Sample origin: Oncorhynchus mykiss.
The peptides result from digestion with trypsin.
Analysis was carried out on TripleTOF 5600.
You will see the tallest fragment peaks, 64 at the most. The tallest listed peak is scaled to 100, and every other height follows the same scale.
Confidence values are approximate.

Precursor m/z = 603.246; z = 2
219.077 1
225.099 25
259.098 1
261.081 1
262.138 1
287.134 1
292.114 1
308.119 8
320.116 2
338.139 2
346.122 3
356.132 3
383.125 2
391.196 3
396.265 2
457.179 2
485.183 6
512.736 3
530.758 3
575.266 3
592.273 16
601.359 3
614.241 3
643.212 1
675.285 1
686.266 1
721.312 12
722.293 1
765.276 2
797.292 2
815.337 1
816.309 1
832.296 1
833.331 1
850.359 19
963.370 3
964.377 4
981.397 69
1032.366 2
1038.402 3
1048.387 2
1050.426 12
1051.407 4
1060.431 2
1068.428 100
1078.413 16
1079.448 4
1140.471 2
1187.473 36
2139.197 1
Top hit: HSMEESNSER
How sure: very strong
Modifications: none
Formula: C45H72N16O21S
Theoretical neutral mass: 1204.4779 Da
Observed mass: 1204.477 Da
Order taken from the database: S6-N7, S8-R10
Fragment matches: b2 at 225.099 | y2-NH3 at 287.134 | y3 at 391.196 | b4 at 485.183 | y5 at 592.273 | y6 at 721.312 | b7-H2O at 797.292 | y7-NH3 at 833.331 | y7 at 850.359 | y8-NH3 at 964.377 | y8 at 981.397 | y9-H2O at 1050.426 | y9-NH3 at 1051.407 | y9 at 1068.428